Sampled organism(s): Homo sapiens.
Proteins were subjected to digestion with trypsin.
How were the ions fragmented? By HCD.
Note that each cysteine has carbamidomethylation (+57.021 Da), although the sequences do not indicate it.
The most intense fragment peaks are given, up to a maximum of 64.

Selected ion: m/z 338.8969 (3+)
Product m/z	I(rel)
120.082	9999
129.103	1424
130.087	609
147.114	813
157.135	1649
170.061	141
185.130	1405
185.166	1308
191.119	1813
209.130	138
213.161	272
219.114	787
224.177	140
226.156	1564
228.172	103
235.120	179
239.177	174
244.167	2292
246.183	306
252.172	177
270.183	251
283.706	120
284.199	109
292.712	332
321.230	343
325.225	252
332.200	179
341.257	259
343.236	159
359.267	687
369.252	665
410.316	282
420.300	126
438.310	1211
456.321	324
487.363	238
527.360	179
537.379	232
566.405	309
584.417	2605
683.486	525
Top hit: FALVPKLVK (confidence 99%)
Modified residues: none; Elemental formula: C51H87N11O10; Calculated mass: 1013.6637 Da; Mass error: +5.0 ppm; Matched intensity: 82%; Bond coverage: 7 of 8; Measured neutral mass: 1013.669 Da; Residues the ladder does not order: F1-A2
Annotation: 120.082 is imm. F, 129.103 is y1-H2O+, 130.087 is y1-NH3+, 147.114 is y1+, 157.135 is internal AL-CO, 185.130 is internal AL, 185.166 is internal LV-CO, 191.119 is a2+, 213.161 is internal LV, 219.114 is b2+, 226.156 is internal PK, 228.172 is y2-H2O+, 246.183 is y2+, 284.199 is y5-NH3++, 292.712 is y5++, 325.225 is internal VPK, 332.200 is b3+, 341.257 is y3-H2O+, 359.267 is y3+, 438.310 is internal LVPK, 487.363 is y4+, 584.417 is y5+, 683.486 is y6+